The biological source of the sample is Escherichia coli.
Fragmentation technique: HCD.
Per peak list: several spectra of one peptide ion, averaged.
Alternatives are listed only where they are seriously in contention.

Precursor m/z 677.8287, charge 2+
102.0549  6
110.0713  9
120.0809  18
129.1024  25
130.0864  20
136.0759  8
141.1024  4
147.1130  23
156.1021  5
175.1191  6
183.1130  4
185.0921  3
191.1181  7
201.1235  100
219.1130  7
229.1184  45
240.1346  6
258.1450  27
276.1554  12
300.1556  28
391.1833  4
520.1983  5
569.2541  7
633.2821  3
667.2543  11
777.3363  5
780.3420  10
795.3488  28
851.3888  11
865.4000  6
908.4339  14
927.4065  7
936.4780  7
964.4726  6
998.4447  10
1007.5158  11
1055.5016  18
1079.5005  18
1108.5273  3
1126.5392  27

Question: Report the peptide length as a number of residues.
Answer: 12 residues.

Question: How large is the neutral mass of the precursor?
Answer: Take the m/z, subtract 1.00728, multiply what remains by 2, and you get 1353.643 Da.

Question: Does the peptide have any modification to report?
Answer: Reportable modification: yes; a sodium ion in place of a proton on E7.

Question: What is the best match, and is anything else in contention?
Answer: DIAFLPEGVDEK and a sodium ion in place of a proton (+21.982 Da), position not fixed by the fragments (high, 99%)

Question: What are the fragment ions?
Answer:
y1 +K	147.1130
y2 +E	276.1554
y3 +D	391.1833
y7	795.3488
y8 +L	908.4339
y9 +F	1055.5016
y10 +A	1126.5392
b2 +DI	229.1184
b3 +A	300.1556
b8	865.4000
b9 +V	964.4726
b10 +D	1079.5005
y1-18	129.1024
y1-17	130.0864
y2-18	258.1450
y7-18	777.3363
y10-18	1108.5273
a2	201.1235
a9	936.4780
internal AF-28	191.1181
internal AF	219.1130
internal PE[+21.9819]GVD	520.1983
imm E	102.0549
imm F	120.0809

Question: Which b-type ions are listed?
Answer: b2, b3, b8, b9 and b10.

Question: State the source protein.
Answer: Toxin-antitoxin biofilm protein TabA (tabA, P0AF96), residues 99 to 110.

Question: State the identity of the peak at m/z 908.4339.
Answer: m/z 908.4339 is labelled y8, which refers to the last 8 residues (LPEGVDEK), charge 1+.